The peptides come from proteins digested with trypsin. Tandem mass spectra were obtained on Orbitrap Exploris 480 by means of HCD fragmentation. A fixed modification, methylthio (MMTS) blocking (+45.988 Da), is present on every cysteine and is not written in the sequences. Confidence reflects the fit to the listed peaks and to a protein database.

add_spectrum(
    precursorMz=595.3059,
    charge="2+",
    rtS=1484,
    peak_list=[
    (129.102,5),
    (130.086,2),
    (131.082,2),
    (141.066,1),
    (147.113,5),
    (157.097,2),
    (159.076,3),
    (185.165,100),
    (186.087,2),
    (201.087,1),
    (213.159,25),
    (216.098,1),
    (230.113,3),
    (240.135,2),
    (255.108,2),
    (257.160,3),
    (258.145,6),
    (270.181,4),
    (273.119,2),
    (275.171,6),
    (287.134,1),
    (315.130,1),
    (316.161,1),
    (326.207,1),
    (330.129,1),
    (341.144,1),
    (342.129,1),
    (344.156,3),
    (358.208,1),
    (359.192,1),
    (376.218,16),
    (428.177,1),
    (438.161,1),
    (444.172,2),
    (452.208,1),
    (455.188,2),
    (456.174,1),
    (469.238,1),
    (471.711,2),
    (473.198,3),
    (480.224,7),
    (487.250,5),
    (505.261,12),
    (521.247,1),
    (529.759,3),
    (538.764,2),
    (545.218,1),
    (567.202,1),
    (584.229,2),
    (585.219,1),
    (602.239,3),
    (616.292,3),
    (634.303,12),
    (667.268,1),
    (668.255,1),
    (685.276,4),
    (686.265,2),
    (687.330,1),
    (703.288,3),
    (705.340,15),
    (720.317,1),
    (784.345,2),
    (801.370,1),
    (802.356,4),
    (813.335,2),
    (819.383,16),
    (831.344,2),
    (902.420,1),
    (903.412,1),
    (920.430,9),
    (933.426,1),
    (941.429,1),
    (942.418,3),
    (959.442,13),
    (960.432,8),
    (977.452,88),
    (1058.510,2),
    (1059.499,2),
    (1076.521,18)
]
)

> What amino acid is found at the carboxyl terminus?
K, that is, lysine.

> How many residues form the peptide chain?
11 residues long.

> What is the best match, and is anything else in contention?
IVGTNAEETQK
Estimated probability: 99%

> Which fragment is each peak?
y1-18 at 129.10; y1-17 at 130.09; int. GT-28 at 131.08; int. GT-18 at 141.07; y1 at 147.11; int. VG at 157.10; int. GT at 159.08; a2 at 185.17; int. NA at 186.09; int. AE at 201.09; b2 at 213.16; int. TN at 216.10; int. TQ at 230.11; int. GTN-18 at 255.11; y2-18 at 257.16; y2-17 at 258.15; b3 at 270.18; int. GTN at 273.12; y2 at 275.17; int. TNA at 287.13; int. NAE at 315.13; int. AEE at 330.13; int. GTNA at 344.16; y3-18 at 358.21; y3-17 at 359.19; y3 at 376.22; int. NAEE at 444.17; y8-17(2+) at 452.21; y9-18(2+) at 480.22; y4-18 at 487.25; y4 at 505.26; y10-18(2+) at 529.76; y10(2+) at 538.76; y5-18 at 616.29; y5 at 634.30; y6-18 at 687.33; y6 at 705.34; y7-18 at 801.37; y7-17 at 802.36; y7 at 819.38; y8-18 at 902.42; y8-17 at 903.41; y8 at 920.43; y9-18 at 959.44; y9-17 at 960.43; y9 at 977.45; y10-18 at 1058.51; y10-17 at 1059.50; y10 at 1076.52

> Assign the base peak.
Peak at m/z 185.165, assigned a2: the first 2 residues (IV), charge 1+, minus CO.